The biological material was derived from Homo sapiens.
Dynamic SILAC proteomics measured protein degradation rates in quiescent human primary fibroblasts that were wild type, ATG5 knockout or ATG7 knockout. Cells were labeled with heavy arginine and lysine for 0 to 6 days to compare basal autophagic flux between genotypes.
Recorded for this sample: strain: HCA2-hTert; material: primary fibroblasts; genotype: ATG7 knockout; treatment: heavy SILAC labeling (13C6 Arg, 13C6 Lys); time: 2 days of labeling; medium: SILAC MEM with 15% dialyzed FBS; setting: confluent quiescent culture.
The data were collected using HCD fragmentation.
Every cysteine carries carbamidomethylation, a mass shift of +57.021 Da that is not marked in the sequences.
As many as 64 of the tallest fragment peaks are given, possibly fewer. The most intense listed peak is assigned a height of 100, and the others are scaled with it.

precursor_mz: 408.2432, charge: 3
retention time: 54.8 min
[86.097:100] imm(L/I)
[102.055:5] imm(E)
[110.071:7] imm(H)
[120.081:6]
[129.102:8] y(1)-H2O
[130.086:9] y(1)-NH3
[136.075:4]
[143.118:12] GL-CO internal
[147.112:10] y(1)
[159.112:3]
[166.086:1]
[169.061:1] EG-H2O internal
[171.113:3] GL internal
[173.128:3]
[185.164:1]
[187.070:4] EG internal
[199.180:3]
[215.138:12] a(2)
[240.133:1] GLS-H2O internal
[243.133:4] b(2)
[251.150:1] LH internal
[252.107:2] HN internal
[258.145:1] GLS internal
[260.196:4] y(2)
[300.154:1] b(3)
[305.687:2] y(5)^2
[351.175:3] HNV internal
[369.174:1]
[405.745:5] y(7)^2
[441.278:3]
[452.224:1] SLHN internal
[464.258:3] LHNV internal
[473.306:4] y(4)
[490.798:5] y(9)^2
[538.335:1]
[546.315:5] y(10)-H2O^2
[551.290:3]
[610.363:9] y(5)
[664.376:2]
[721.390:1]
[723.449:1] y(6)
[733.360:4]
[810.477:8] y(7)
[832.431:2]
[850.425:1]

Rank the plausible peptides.
* IEGLSLHNVLK (secure, 99%)

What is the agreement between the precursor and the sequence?
The mass error is -0.3 ppm, as the calculated m/z is 408.2433.